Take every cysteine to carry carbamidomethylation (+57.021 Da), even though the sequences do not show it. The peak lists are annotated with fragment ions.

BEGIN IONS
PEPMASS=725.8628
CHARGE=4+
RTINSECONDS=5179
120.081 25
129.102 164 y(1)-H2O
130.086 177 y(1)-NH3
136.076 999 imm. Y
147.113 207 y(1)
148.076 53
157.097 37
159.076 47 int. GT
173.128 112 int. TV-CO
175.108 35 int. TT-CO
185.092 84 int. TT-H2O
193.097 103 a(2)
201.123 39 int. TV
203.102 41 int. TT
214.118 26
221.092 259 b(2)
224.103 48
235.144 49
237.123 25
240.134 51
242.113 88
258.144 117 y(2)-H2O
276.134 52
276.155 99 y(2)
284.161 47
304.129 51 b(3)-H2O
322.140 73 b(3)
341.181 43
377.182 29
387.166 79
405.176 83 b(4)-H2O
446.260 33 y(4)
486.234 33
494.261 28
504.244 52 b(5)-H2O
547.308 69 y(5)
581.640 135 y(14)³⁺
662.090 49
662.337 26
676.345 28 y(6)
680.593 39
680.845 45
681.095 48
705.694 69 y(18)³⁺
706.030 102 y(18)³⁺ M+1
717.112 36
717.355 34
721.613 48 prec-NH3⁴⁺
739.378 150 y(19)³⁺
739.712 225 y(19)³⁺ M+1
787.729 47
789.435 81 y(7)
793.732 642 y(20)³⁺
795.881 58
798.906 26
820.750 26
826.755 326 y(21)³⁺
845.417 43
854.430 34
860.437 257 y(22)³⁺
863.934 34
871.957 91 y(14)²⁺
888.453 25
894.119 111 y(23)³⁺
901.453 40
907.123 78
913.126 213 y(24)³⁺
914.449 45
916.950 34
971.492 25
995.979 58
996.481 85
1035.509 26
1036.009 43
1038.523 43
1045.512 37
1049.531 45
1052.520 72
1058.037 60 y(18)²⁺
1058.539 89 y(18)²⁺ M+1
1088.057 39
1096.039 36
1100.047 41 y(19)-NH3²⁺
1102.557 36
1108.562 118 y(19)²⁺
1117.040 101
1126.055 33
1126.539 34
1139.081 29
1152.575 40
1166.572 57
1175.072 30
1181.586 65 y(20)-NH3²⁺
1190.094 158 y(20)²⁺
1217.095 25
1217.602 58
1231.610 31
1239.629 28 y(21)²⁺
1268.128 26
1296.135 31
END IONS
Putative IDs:
1. YGTTVYTGSLDSRIRYYDLETGLEK | confident
Molecular formula: C129H198N32O44 | Measured neutral mass: 2899.422 Da

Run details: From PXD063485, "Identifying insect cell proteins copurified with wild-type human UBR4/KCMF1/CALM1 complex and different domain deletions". Taxon: Trichoplusia ni. The sample: strain: High Five cells; material: purified recombinant human UBR4/KCMF1/CALM1 complex with copurified insect proteins; extract: HisTrap affinity and size-exclusion purification. Digestion protease: trypsin. MS2 spectra: HCD, acquired on Orbitrap Exploris 480.